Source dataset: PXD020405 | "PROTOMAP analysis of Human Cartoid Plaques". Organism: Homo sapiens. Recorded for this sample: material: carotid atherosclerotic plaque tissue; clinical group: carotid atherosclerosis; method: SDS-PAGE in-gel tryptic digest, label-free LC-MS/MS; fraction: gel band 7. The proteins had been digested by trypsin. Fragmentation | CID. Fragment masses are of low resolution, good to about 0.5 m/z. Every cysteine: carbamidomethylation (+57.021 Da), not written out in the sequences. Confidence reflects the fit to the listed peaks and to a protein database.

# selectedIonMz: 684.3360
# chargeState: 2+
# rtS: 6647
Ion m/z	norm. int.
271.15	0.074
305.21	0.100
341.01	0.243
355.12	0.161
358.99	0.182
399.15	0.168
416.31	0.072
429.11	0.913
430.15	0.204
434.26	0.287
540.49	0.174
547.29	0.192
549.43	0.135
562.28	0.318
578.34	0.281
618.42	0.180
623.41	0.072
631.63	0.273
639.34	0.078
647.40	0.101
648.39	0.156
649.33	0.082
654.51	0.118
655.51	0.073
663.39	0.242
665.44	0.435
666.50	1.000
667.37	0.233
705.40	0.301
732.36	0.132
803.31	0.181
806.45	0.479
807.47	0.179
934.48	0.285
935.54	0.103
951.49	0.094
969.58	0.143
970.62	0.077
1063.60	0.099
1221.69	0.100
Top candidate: (+27.99)-LEQYTSAIEGTK
P(correct): 0.90
Competing matches: n/a
Modified residues: formylation on the N-terminus
Share of listed intensity explained: 47%
Bonds covered: 9 of 11
Protein match: Caldesmon (CALD1, Q05682)
Protein positions: 679-690
Species: Homo sapiens
Measured neutral mass: 1366.657 Da
Matched peaks: 271.15 b2 | 305.21 y3 | 399.15 b3 | 416.31 y4-H2O | 434.26 y4 | 540.49 y10-H2O++ | 547.29 y5 | 549.43 y10++ | 562.28 b4 | 618.42 y6 | 663.39 b5 | 705.40 y7 | 732.36 b6-H2O | 803.31 b7-H2O | 806.45 y8 | 807.47 y8 iso1 | 934.48 b8 | 935.54 b8 iso1 | 951.49 y9-H2O | 969.58 y9 | 970.62 y9 iso1 | 1063.60 b9 | 1221.69 b11